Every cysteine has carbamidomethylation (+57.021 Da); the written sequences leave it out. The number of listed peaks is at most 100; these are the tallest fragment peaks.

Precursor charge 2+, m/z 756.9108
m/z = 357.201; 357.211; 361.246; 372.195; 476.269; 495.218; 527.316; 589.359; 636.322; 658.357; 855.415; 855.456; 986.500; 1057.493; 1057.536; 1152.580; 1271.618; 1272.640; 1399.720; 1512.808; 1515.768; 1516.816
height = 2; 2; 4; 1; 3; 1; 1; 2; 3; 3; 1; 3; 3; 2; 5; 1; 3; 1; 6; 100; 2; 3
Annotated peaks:
b3	357.211
y3	361.246
y4	476.269
int HELD	495.218
b5	527.316
y5	589.359
y11 2+	636.322
b6	658.357
y7	855.456
y8	986.500
y9	1057.536
b10	1152.580
y11	1271.618
y12	1399.720
precursor	1512.808
Rank 1: LKDVAMHELDLTK, 99%
Elemental formula: C66H113N17O21S
Precursor error: +3.5 ppm
Explained intensity: 92%
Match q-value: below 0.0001
Source protein: 2'-deoxycytidine 5'-triphosphate deaminase (CCNA_02320, A0A0H3C8S3)
Taxon: Caulobacter vibrioides

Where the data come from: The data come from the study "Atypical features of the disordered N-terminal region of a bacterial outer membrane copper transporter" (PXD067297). Sample organism: Caulobacter vibrioides NA1000. Experimental condition: strain: NA1000; medium: PYE. The proteins were cleaved with trypsin. Analysis was carried out on timsTOF Pro.